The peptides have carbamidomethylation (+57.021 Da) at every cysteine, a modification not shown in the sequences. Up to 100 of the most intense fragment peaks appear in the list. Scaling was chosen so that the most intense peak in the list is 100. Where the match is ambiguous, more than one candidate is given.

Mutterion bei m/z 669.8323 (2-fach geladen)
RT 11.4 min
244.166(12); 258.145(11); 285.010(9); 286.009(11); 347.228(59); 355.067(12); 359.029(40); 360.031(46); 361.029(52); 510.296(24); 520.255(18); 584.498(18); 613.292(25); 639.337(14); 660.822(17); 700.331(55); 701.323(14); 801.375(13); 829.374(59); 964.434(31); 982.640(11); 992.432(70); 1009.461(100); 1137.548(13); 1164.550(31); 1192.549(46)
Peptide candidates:
* IADREDEYK(lac)K, 0.75
* none of these, 0.25
What each peak is: 347.228 is y2 +K(lac)K, 510.296 is y3 +Y, 639.337 is y4 +E, 520.255 is y7++ +RED, 613.292 is y9++ +AD, 700.331 is b6, 829.374 is b7 +E, 992.432 is b8 +Y, 1192.549 is b9 +K(lac), 801.375 is a7, 964.434 is a8, 1164.550 is a9, 660.822 is p-H2O++

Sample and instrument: The sample originates from Homo sapiens. Experimental condition: strain: HepG2; material: cells; health: hepatoblastoma; genotype: SIRT1 knockout; extract: lysine lactylation peptide enrichment (pan anti-Kla). Digested with trypsin. Peptides were fragmented with HCD and the spectra were recorded on Q Exactive HF.